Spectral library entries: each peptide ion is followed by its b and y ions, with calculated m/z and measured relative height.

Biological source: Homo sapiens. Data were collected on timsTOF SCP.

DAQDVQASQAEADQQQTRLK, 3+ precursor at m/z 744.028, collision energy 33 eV
430.157 100 b(4)
529.225 61 b(5)
544.296 35 y(9)^2+
657.284 35 b(6)
751.882 57 y(13)^2+
787.400 27 y(14)^2+
851.429 52 y(15)^2+
900.964 72 y(16)^2+
958.477 37 y(17)^2+
1022.506 53 y(18)^2+
1143.491 5 b(11)

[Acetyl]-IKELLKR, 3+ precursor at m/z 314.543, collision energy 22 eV
284.197 58 b(2)
303.214 82 y(2)
329.716 60 y(5)^2+
413.239 35 b(3)
416.298 61 y(3)
529.382 58 y(4)
658.425 100 y(5)

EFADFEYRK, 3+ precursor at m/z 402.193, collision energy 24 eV
277.118 72 b(2)
371.698 63 y(5)^2+
429.211 78 y(6)^2+
463.182 35 b(4)
466.277 17 y(3)
595.320 56 y(4)
742.388 17 y(5)
857.415 100 y(6)

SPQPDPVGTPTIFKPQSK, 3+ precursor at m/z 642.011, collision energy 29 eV
313.151 38 b(3)
362.203 29 y(3)
367.713 62 y(6)^2+
459.256 24 y(4)
523.306 79 y(9)^2+
573.830 60 y(10)^2+
622.283 32 b(6)
700.401 77 y(13)^2+
721.352 29 b(7)
734.420 49 y(6)
778.373 64 b(8)
806.441 76 y(15)^2+
847.504 13 y(7)
879.421 47 b(9)
948.551 42 y(8)
1045.604 100 y(9)

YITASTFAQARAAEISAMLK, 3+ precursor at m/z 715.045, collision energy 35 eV
277.155 42 b(2)
378.202 71 b(3)
391.237 43 y(3)
804.432 100 y(15)^2+
883.467 96 y(17)^2+
933.991 80 y(18)^2+

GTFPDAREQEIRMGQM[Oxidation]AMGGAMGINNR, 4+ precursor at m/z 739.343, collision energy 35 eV
573.310 81 y(5)
704.351 33 y(6)
832.409 68 y(8)
889.431 100 y(9)
932.427 84 b(16)^2+
967.946 19 b(17)^2+
1061.977 39 b(19)^2+
1090.488 45 b(20)^2+
1105.500 61 y(20)^2+
1126.006 73 b(21)^2+

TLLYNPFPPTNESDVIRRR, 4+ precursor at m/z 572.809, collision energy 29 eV
215.139 81 b(2)
491.286 53 b(4)
605.329 47 b(5)
671.863 100 y(11)^2+
699.474 79 y(5)
702.382 43 b(6)
720.389 36 y(12)^2+
793.924 50 y(13)^2+
899.471 81 y(15)^2+

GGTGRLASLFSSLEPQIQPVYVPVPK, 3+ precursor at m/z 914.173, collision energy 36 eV
244.166 55 y(2)
440.287 50 y(4)
539.355 75 y(5)
567.799 68 b(12)^2+
613.342 53 b(7)
624.341 100 b(13)^2+
682.900 78 y(12)^2+
688.862 62 b(14)^2+
702.419 37 y(6)
813.458 23 b(9)
857.960 75 b(17)^2+
898.540 59 y(8)
921.989 91 b(18)^2+
960.526 48 b(10)
1026.598 47 y(9)
1134.590 36 b(12)
1139.682 56 y(10)
1151.115 65 b(22)^2+
1249.176 45 b(24)^2+
1364.794 31 y(12)
1376.717 31 b(14)

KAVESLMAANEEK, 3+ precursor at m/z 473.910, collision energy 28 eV
258.145 77 b(5)^2+
415.726 97 b(8)^2+
428.250 100 b(4)
515.282 60 b(5)
519.241 70 y(4)
561.261 23 y(10)^2+
590.278 55 y(5)
628.366 82 b(6)
661.315 57 y(6)
759.407 83 b(7)
792.356 83 y(7)

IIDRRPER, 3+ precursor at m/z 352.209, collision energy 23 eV
227.175 19 b(2)
279.161 32 y(4)^2+
304.162 21 y(2)
327.706 64 b(5)^2+
342.202 30 b(3)
357.212 80 y(5)^2+
401.214 100 y(3)
414.725 66 y(6)^2+
440.754 36 b(7)^2+
471.267 32 y(7)^2+
498.303 16 b(4)
557.315 12 y(4)
654.405 21 b(5)
880.500 3 b(7)

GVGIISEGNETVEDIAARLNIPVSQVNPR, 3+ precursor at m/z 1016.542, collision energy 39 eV
327.203 75 b(4)
386.215 55 y(3)
440.287 81 b(5)
485.283 33 y(4)
527.319 66 b(6)
656.361 72 b(7)
767.944 100 y(14)^2+
896.495 53 y(8)
946.521 58 y(17)^2+
963.002 62 b(19)^2+
996.055 80 y(18)^2+
1009.579 72 y(9)
1020.024 98 b(20)^2+
1076.566 94 b(21)^2+
1156.584 48 b(12)